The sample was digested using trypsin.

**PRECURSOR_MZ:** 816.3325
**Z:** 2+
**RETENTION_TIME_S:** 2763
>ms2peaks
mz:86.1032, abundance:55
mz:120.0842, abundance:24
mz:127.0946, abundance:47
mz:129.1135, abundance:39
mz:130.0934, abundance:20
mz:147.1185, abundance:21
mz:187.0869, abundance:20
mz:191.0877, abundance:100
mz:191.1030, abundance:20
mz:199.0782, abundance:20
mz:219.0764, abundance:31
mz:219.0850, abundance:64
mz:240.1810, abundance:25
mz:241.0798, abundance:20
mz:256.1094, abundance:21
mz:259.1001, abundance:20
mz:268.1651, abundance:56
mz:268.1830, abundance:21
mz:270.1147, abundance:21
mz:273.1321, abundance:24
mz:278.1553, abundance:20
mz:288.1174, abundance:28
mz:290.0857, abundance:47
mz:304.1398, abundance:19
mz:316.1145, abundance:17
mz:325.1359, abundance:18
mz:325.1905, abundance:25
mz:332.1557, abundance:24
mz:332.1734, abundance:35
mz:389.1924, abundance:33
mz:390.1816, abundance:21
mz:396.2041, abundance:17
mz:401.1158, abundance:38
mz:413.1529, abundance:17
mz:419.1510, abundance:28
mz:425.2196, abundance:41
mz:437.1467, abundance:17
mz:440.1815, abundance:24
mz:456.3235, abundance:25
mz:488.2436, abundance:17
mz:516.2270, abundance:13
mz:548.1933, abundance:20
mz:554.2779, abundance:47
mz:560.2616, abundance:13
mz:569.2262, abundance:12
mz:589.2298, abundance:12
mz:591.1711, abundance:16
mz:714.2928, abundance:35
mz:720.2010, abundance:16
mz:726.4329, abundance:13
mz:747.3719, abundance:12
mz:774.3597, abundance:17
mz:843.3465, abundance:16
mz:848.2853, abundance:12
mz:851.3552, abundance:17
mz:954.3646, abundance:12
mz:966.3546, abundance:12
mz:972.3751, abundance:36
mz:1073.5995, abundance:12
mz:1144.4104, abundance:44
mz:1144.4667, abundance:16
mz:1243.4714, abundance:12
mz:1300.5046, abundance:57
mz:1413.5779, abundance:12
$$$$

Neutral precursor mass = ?
1630.650 Da = 2 × (m/z − 1.00728).

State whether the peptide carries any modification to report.
Yes. Modification(s): oxidation on M1 and carbamidomethylation on C10.

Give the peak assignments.
147.1185 y1, 191.0877 a2, 219.0764 b2, 268.1651 b3-64, 278.1553 y2, 325.1905 b4-64, 332.1557 b3, 389.1924 b4, 425.2196 y3, 437.1467 internal C(+57.02)EF, 488.2436 b5, 554.2779 y4, 714.2928 y5, 843.3465 y6, 954.3646 y7-18, 972.3751 y7, 1144.4104 y9, 1243.4714 y10, 1300.5046 y11, 1413.5779 y12

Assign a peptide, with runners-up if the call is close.
M(+15.99)AIGVGDEEC(+57.02)EFMK
Match confidence: secure, 99%

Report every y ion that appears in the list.
y1, y2, y3, y4, y5, y6, y7, y9, y10, y11 and y12.